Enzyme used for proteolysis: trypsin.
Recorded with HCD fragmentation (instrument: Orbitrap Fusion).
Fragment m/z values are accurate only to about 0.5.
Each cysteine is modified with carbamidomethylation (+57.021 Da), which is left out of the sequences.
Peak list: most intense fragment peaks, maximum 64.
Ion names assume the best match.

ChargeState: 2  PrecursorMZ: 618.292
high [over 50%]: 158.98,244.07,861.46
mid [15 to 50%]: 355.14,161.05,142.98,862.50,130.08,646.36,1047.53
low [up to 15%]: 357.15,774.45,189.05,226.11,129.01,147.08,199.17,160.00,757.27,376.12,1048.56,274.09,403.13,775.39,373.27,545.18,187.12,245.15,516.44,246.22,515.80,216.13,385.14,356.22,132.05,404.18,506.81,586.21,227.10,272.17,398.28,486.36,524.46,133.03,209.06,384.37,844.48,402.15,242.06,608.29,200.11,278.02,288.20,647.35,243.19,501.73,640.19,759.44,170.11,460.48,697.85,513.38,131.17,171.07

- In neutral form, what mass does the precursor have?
  A neutral mass of 1234.569 Da follows from (m/z − 1.00728) × 2.

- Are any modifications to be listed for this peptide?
  Nope.

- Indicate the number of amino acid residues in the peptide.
  Its length is 10 residues.

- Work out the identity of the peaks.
  - y1-NH3, 130.08
- y1, 147.08
- imm. W, 158.98
- a2, 161.05
- b2, 189.05
- y2-H2O, 226.11
- y2, 244.07
- y3-H2O, 355.14
- b3-H2O, 357.15
- y3, 373.27
- y4, 486.36
- y5, 646.36
- y5 iso1, 647.35
- y6, 774.45
- y6 iso1, 775.39
- y7-NH3, 844.48
- y7, 861.46
- y7 iso1, 862.50
- y8, 1047.53
- y8 iso1, 1048.56

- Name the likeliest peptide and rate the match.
  STWSQCIEPK
How sure: 99%
Competing matches: none in contention

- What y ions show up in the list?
  y1, y2, y3, y4, y5, y6, y7 and y8.

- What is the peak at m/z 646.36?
  The ion y5 accounts for m/z 646.36: the last 5 residues (CIEPK), charge 1+.